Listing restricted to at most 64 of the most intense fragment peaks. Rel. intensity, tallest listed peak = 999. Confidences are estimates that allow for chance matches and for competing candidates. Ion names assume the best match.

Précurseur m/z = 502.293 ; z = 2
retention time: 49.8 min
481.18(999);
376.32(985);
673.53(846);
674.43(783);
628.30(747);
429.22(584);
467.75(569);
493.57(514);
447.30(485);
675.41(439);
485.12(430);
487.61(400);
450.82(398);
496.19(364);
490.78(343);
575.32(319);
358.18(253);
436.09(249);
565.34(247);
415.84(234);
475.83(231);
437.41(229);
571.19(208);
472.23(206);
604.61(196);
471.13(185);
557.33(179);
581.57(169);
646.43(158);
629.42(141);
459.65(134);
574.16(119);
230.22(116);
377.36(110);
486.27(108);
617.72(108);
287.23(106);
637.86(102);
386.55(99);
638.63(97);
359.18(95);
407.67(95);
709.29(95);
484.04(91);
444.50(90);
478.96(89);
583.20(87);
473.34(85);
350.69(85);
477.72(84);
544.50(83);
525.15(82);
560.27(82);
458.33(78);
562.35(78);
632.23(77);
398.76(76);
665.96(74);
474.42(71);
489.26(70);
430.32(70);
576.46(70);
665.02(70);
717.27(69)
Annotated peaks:
y1 376.32
y2 447.30
y3 575.32
y4 646.43
y6^2+ 415.84
b2 287.23
b3 358.18
b4 429.22
b6 628.30
b5 or y3-18 557.33
precursor-18^2+ 493.57
y1 M+1 377.36
y3 M+1 576.46
Possible peptides:
#1 [Acetyl]-MIAAQAK[TMT6plex] [confident]
Modifications: acetylation on the N-terminus and a TMT 6/10/11-plex tag on K7; Molecular formula: C41[13C]4H79N10[15N]O12S; Calculated monoisotopic mass: 1002.5735 Da; Observed mass: 1002.571 Da

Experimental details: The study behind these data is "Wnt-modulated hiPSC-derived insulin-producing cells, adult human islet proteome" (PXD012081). The analysed material came from Homo sapiens. The proteins underwent trypsin digestion. Instrument = Orbitrap Fusion; fragmentation = CID. Fragments were measured at unit resolution, so match them within 0.5 m/z.